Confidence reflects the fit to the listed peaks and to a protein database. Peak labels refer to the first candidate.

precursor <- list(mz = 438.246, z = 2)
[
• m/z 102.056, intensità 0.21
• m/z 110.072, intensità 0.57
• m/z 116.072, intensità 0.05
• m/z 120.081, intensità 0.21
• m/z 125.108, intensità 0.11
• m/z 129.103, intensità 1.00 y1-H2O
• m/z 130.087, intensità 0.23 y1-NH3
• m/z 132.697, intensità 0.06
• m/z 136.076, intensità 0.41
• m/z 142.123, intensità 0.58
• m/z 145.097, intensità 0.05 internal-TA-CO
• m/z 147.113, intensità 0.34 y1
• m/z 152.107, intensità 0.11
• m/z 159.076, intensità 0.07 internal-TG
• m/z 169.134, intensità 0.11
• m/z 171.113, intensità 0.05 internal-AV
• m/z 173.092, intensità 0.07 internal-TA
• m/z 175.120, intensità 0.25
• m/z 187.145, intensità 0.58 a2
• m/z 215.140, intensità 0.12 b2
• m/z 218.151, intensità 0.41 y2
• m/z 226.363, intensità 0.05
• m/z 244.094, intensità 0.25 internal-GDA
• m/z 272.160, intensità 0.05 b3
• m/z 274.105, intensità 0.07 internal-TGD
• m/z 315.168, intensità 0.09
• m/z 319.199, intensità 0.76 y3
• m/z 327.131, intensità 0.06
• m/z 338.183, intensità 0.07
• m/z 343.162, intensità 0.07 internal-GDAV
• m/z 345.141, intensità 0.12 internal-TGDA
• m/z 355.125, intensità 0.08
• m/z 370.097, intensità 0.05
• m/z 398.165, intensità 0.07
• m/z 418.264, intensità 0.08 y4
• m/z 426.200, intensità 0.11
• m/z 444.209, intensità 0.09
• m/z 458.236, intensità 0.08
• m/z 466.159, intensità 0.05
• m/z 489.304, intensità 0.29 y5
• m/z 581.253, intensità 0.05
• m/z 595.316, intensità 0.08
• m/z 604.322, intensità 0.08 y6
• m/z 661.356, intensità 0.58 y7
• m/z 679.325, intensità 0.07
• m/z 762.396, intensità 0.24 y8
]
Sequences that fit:
1. LTGDAVTAK - almost certain, 99%
Chemical formula: C37H66N10O14; Backbone bonds with an ion: 8 of 8; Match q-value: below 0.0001; From protein: Mitochondrial DNA replication protein YHM2 (NCU01689, V5INK3); Residues: 307-315; Species: Neurospora crassa

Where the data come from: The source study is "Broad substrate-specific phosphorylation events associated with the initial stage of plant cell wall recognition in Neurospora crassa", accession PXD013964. Sample: Neurospora crassa. Experimental condition: strain: FGSC 2489; genotype: wild type; medium: Vogel's salts, pre-grown on 2% sucrose; treatment: cellobiose; dose: 0.5%; time: 2 minute. Digestion of the proteins employed trypsin. Instrument: Q Exactive.